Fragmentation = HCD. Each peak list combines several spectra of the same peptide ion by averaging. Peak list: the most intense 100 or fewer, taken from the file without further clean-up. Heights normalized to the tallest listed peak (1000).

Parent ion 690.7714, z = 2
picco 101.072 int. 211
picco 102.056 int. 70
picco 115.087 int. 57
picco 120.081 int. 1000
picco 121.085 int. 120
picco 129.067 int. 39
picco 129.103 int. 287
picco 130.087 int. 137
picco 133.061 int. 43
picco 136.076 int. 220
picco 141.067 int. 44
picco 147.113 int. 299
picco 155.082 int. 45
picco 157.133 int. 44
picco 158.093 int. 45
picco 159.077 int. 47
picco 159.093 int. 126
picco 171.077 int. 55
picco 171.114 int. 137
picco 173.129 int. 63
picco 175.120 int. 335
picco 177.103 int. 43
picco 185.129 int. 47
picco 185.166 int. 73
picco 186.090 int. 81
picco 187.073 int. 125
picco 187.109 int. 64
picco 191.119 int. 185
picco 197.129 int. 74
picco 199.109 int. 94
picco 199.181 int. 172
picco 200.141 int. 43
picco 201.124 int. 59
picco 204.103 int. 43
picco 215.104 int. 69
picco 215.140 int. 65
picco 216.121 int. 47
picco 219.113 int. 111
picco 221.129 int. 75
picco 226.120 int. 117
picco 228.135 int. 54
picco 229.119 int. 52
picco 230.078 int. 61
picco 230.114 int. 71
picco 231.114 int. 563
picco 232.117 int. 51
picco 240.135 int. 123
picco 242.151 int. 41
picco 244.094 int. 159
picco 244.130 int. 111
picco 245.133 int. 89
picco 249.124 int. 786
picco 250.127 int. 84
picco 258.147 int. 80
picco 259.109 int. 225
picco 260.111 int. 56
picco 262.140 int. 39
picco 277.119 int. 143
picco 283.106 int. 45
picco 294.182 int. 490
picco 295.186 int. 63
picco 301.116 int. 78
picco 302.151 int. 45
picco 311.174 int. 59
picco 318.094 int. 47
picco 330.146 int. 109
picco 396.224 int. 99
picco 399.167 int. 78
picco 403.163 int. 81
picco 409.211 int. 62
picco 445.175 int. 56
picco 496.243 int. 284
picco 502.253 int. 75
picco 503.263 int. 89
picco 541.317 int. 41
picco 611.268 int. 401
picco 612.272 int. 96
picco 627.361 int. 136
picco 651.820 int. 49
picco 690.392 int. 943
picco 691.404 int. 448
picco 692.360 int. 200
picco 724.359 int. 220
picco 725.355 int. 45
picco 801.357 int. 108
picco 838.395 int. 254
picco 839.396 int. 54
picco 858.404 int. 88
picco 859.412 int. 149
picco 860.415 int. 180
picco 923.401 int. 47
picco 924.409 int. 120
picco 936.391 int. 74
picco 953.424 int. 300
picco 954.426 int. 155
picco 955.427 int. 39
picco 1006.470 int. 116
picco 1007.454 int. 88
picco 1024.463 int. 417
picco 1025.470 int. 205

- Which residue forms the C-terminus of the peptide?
  Lysine [K].

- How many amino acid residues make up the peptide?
  Number of residues: 11.

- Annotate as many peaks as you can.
  y1 +K at 147.113; y2 +F at 294.182; y3 +D at 409.211; y4 +S at 496.243; y5 +D at 611.268; y6 +L at 724.359; y7 +N at 838.395; y8 +D at 953.424; y9 +A at 1024.463; y1-H2O at 129.103; y1-NH3 at 130.087; y8-NH3 at 936.391; internal-ADN at 301.116; internal-DSD at 318.094; immonium F at 120.081; immonium F M+1 at 121.085; y2 M+1 at 295.186; y5 M+1 at 612.272; y6 M+1 at 725.355; y7 M+1 at 839.396; y8 M+1 at 954.426; y8 M+2 at 955.427; y9 M+1 at 1025.470

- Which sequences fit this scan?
  E[Phospho]FADNLDSDFK
ID confidence: very high

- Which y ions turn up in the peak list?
  y1, y2, y3, y4, y5, y6, y7, y8 and y9.

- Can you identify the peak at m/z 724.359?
  Ion: y6. m/z: 724.359. Corresponds to the last 6 residues (LDSDFK), charge 1+.

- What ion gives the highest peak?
  The m/z 120.081 peak is immonium F, meaning the immonium ion of phenylalanine.

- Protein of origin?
  Small ribosomal subunit protein uS3 (rpsC, P0A7V3), residues 28 to 38.